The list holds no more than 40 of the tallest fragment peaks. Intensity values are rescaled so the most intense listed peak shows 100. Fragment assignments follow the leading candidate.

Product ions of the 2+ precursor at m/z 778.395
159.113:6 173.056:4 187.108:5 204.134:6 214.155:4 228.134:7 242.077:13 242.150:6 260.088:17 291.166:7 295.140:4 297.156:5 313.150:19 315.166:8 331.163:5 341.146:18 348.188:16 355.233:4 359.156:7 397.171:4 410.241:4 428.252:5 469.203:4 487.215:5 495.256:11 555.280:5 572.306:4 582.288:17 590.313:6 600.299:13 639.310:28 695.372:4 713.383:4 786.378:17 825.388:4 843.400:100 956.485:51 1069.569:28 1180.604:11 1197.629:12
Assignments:
| m/z | ion |
|---|---|
| 173.056 | b2 |
| 187.108 | y2-NH3 |
| 204.134 | y2 |
| 214.155 | int(QL-CO) |
| 228.134 | int(VQ) |
| 242.077 | b3-H2O |
| 242.150 | int(QL) |
| 260.088 | b3 |
| 291.166 | y3 |
| 297.156 | int(SVQ-H2O) |
| 315.166 | int(SVQ) |
| 331.163 | y4-NH3 |
| 341.146 | b4-H2O |
| 348.188 | y4 |
| 355.233 | int(QLI) |
| 359.156 | b4 |
| 428.252 | int(SVQL) |
| 469.203 | b5-H2O |
| 487.215 | b5 |
| 495.256 | y5 |
| 572.306 | a6 |
| 582.288 | y6 |
| 590.313 | y12-H2O++ |
| 600.299 | b6 |
| 639.310 | y7 |
| 695.372 | b7-H2O |
| 713.383 | b7 |
| 786.378 | y8 |
| 825.388 | y9-H2O |
| 843.400 | y9 |
| 956.485 | y10 |
| 1069.569 | y11 |
| 1180.604 | y12-NH3 |
| 1197.629 | y12 |
Ranking:
1. GDSVQLIGFGSFGSGK - confident
Calculated mass: 1554.7678 Da | Share of listed intensity explained: 92% | Bond coverage: 13 of 15 | Protein match: Bacterial DNA-binding family protein (C7S16_3582, A0AAW9D5C1) | Protein positions: 39-54 | Taxon: Burkholderia thailandensis | Measured neutral mass: 1554.775 Da

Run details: The study covers Homo sapiens and Burkholderia thailandensis. The sample: extract: total lysate (input); fraction: gel band 10. enzyme=trypsin. The mass spectrometer used for acquisition was Q Exactive.